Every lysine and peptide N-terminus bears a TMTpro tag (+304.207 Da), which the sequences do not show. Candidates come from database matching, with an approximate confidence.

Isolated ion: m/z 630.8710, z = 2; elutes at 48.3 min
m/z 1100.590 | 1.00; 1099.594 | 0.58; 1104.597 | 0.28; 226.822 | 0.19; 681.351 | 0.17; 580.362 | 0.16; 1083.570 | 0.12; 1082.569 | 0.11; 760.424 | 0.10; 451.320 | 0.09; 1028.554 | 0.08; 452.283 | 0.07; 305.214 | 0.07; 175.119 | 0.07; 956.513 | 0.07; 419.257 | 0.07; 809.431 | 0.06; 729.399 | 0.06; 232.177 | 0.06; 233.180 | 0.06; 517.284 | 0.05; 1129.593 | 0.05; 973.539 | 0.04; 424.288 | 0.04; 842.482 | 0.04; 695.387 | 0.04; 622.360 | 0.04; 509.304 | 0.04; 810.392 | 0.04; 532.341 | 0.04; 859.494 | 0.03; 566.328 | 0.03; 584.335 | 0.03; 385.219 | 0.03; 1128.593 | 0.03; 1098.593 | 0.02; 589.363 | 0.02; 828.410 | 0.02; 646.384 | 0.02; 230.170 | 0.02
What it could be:
- NLGGNVNIR | 99%
Mods: only the fixed ones | Chemical formula: C47[13C]7H94N16[15N]2O16 | Mass error: +0.3 ppm | Backbone bonds with an ion: 8 of 8 | Measured neutral mass: 1259.727 Da
Fragment assignments: y1+ +R 175.12, y7+ 729.40, y8+ +L 842.48, b1+ +N 419.26, b2+ +L 532.34, b3+ +G 589.36, b4+ +G 646.38, b5+ +N 760.42, b6+ +V 859.49, b7+ +N 973.54, y3-NH3+ 385.22, b7-NH3+ 956.51, p-NH3++ 622.36, intact tag 305.21

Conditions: The enzyme used for digestion was trypsin. Acquisition was done on Orbitrap Fusion Lumos.